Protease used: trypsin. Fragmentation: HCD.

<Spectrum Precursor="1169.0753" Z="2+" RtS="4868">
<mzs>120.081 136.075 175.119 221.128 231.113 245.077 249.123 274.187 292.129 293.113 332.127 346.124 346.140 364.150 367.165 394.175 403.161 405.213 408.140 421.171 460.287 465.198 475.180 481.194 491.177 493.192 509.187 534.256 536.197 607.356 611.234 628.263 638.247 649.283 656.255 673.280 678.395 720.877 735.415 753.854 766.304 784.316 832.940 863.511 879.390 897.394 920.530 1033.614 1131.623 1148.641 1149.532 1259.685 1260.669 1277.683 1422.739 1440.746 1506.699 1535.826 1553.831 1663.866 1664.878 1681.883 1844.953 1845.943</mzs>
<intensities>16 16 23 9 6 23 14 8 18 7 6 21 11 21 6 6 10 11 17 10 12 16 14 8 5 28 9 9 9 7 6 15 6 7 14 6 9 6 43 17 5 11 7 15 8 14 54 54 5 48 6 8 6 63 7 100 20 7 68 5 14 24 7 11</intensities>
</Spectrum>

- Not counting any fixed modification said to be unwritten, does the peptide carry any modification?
  The answer is no.

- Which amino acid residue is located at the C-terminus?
  Arginine, symbol R.

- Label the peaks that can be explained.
  175.12 = y1, 274.19 = y2, 460.29 = y4, 607.36 = y5, 678.40 = y6, 735.42 = y7, 863.51 = y8, 920.53 = y9, 1033.61 = y10, 1148.64 = y11, 1277.68 = y12, 1440.75 = y13, 720.88 = y13++, 1553.83 = y14, 1681.88 = y15, 1844.95 = y16, 249.12 = b2, 364.15 = b3, 493.19 = b4, 656.26 = b5, 784.32 = b6, 897.39 = b7, 1131.62 = y11-NH3, 1422.74 = y13-H2O, 1535.83 = y14-H2O, 1663.87 = y15-H2O, 832.94 = y15-NH3++, 231.11 = b2-H2O, 346.14 = b3-H2O, 475.18 = b4-H2O, 638.25 = b5-H2O, 766.30 = b6-H2O, 879.39 = b7-H2O, 221.13 = a2, 465.20 = a4, 628.26 = a5, 245.08 = internal-DE, 292.13 = internal-YQ, 293.11 = internal-EY, 346.12 = internal-TDE, 403.16 = internal-EYQ-H2O, 405.21 = internal-YQL, 408.14 = internal-DEY, 421.17 = internal-EYQ, 509.19 = internal-TDEY, 534.26 = internal-EYQL, 536.20 = internal-DEYQ, 120.08 = Imm-F, 136.08 = Imm-Y, 1845.94 = y16 iso1

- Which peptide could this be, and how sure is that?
  FTDEYQLYEDIGKGAFSVVR
ID confidence: firm, 99%

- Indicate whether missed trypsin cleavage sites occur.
  Missed cleavages: 1; C-terminal to K13.

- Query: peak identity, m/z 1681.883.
  m/z 1681.883 is due to y15, that is, the last 15 residues (QLYEDIGKGAFSVVR), charge 1+.